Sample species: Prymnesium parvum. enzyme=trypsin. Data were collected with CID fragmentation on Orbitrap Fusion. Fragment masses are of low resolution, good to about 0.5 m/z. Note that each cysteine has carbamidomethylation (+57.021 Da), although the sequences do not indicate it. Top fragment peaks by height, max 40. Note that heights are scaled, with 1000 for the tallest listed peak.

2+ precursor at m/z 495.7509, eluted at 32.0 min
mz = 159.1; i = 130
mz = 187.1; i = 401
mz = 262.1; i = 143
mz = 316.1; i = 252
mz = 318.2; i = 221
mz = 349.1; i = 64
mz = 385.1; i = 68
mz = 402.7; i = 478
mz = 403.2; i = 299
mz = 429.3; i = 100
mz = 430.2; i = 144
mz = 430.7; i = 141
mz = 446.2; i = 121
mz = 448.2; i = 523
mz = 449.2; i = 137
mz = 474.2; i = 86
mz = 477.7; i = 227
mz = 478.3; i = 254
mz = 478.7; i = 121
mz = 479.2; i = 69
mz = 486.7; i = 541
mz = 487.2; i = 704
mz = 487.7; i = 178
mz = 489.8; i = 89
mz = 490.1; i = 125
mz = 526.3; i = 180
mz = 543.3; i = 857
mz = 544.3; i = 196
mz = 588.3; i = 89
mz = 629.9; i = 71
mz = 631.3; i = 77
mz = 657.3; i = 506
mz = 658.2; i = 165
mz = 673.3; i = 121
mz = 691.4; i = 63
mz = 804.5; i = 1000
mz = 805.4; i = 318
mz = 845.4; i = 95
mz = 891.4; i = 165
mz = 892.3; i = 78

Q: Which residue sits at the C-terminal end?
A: It is lysine (K).

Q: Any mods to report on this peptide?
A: No modifications to list.

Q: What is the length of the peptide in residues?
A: Its length is 9 residues.

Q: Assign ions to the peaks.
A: [(804.5, "y_7"), (543.3, "y_5"), (487.2, "precursor-H2O^2"), (448.2, "b_4"), (657.3, "y_6"), (402.7, "y_7^2"), (187.1, "b_2"), (805.4, "y_7 13C"), (316.1, "b_3-H2O"), (318.2, "y_3"), (544.3, "y_5 13C"), (526.3, "y_5-NH3"), (891.4, "y_8"), (658.2, "y_6 13C"), (430.2, "b_4-H2O"), (449.2, "b_4 13C"), (159.1, "a_2"), (673.3, "b_6"), (446.2, "y_4"), (429.3, "y_4-NH3"), (892.3, "y_8 13C")]

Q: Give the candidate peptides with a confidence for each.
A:
1. VSFNPQGNK - near certain